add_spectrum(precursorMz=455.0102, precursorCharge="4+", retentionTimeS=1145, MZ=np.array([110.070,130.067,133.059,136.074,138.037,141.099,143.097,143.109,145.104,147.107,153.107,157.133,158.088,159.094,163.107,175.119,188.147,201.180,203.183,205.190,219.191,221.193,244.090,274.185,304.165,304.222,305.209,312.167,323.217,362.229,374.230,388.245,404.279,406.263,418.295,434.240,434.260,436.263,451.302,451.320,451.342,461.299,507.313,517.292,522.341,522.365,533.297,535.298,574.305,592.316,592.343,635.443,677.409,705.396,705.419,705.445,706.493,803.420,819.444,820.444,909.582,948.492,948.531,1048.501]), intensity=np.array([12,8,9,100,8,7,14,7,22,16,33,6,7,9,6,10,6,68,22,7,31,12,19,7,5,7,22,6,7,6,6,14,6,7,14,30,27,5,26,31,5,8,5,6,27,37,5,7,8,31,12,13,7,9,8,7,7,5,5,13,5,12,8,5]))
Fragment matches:
| m/z | ion |
|---|---|
| 451.320 | y1+ |
| 522.365 | y2+ |
| 635.443 | y3+ |
| 706.493 | y4+ |
| 434.260 | b1+ |
| 535.298 | b2+ |
| 592.316 | b3+ |
| 705.419 | b4+ |
| 820.444 | b5+ |
| 948.492 | b6+ |
| 517.292 | b2-H2O+ |
| 574.305 | b3-H2O+ |
| 406.263 | a1+ |
| 507.313 | a2+ |
| 136.074 | Y immonium |
Suggested sequence: [+304.2054]-ETGLDQYAIAK[+304.2054], probability 0.99
Modifications: an iTRAQ 8-plex tag on the N-terminus and an iTRAQ 8-plex tag on K11 | Molecular formula: C67[13C]14H133N19[15N]2O25 | Precursor mass error: -4.1 ppm | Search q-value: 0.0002 | Source protein: CCT-theta (Ahy_A10g046958, A0A445B155) | Taxon: Arachis hypogaea

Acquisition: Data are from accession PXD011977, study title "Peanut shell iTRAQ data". Sample origin: Arachis hypogaea. Protease: trypsin. Acquisition was done on TripleTOF 5600.